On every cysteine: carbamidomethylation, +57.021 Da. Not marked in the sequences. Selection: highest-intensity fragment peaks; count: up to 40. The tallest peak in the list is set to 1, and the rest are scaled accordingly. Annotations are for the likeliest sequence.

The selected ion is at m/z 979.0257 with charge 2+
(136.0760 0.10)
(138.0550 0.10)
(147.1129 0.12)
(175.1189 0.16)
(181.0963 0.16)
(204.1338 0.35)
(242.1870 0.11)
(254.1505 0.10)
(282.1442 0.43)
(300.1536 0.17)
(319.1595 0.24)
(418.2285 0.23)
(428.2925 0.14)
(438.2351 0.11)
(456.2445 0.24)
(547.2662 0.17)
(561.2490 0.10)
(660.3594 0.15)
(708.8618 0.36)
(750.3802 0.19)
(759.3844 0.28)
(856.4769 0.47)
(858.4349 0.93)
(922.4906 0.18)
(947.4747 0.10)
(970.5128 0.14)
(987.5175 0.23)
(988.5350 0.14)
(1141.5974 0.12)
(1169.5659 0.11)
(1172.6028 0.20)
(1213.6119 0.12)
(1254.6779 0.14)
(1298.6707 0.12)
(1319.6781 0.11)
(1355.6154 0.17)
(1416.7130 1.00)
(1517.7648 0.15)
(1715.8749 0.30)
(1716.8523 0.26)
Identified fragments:
- 147.1129: y1
- 204.1338: y2
- 242.1870: b2
- 282.1442: internal PTT-H2O
- 300.1536: internal PTT
- 319.1595: y3
- 418.2285: y4
- 547.2662: y5
- 561.2490: internal PFGQM
- 660.3594: y6
- 708.8618: y13++
- 750.3802: y14-H2O++
- 759.3844: y14++
- 856.4769: y8
- 858.4349: y16++
- 922.4906: y17++
- 970.5128: precursor-NH3++
- 987.5175: y9
- 1172.6028: y11
- 1319.6781: y12
- 1416.7130: y13
- 1517.7648: y14
- 1715.8749: y16
Top hit: IKPTTPFGQMPVLEVDGK
Confidence in the match: 0.99
Could also be: none
PTMs: none | Formula: C89H145N21O26S | Precursor error: -1.1 ppm | Intensity explained: 73% | Bonds covered: 14 of 17 | Taxon: Nasonia vitripennis

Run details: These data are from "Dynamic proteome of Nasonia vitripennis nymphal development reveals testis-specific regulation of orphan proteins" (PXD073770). The sample derives from Nasonia vitripennis. Peptides were generated by digestion with trypsin. Note that the instrument was Q Exactive HF.